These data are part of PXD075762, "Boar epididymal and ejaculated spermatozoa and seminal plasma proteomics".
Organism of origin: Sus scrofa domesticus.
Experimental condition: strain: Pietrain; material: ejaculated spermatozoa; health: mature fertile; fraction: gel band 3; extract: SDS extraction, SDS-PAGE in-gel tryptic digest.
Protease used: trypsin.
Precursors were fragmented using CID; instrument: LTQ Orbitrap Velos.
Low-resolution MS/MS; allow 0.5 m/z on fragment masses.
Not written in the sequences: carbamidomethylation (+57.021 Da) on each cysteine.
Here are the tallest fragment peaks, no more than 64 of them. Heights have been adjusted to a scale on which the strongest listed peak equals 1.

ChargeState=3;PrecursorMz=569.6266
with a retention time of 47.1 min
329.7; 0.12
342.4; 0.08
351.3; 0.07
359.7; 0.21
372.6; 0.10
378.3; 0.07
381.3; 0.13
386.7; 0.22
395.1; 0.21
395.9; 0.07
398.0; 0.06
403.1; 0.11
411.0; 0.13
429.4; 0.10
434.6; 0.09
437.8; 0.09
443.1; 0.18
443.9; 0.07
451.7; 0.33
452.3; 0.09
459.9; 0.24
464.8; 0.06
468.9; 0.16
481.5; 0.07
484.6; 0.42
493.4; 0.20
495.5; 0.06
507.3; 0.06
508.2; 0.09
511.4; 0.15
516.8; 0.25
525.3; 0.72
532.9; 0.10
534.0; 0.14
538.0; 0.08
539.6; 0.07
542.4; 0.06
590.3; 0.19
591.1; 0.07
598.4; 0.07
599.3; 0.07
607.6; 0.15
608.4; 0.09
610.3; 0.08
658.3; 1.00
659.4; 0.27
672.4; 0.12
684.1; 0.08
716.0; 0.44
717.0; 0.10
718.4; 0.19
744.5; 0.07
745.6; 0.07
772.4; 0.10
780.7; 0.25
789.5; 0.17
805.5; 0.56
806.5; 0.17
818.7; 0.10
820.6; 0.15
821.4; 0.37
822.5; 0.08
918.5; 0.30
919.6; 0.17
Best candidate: AGHPLNQALM(+15.99)PWVEK - secure
Calculated mass: 1705.8610 Da
Mass error: -1.8 ppm
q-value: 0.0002
Observed mass: 1705.858 Da
Residues the ladder does not order: G2-N6, P11-K15
Assignments: y5(2+) 329.7, b7(2+) 359.7, b9(2+) 451.7, y7(2+) 459.9, y8(2+) 495.5, b10(2+) 525.3, b6 590.3, b6 isotope 591.1, y5 658.3, y5 isotope 659.4, b7 718.4, b8 789.5, y6 805.5, y6 isotope 806.5, y14(2+) 818.7, y7 918.5, y7 isotope 919.6